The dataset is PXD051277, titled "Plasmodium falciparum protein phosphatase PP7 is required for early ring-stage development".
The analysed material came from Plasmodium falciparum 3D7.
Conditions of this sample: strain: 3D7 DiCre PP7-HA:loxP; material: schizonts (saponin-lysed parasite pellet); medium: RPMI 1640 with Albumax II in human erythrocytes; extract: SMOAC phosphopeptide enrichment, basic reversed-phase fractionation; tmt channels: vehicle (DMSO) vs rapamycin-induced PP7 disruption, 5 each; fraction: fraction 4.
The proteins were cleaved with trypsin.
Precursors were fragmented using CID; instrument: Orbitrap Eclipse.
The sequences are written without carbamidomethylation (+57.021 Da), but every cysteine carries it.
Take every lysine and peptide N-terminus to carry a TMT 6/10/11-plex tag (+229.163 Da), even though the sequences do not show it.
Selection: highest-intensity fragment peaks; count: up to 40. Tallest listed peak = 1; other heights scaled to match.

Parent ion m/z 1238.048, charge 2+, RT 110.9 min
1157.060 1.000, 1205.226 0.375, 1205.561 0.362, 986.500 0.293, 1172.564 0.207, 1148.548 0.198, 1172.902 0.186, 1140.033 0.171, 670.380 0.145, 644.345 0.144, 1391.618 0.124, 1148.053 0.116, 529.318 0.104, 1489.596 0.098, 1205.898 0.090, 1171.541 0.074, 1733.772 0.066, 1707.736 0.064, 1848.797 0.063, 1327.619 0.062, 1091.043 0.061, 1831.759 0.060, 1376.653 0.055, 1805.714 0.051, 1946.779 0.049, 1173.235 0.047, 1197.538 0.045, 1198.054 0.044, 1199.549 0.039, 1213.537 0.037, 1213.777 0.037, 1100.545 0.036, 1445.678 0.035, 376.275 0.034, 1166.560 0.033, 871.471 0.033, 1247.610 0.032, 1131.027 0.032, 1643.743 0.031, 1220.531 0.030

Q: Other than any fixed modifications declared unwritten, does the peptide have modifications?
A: Yes, the peptide carries phosphorylation on S11 and oxidation on M12.

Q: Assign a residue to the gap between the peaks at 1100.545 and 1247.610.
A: The gap amounts to 147.065; the matching residue is phenylalanine (F) at residue mass 147.068.

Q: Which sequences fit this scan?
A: AIDDLNDNFES[+79.9663]M[+15.9949]DMYK
Confidence in the match: 99%
Alternative assignments: nothing close

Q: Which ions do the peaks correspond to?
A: b7 986.500 | y3 670.380 | b4 644.345 | y9-98 1391.618 | b3 529.318 | y9 1489.596 | y12-98 1733.772 | b13-98 1707.736 | y13-98 1848.797 | y12 1831.759 | b10 1376.653 | b13 1805.714 | y13 1946.779 | b8 1100.545 | b11-98 1445.678 | y1 376.275 | b6 871.471 | b9 1247.610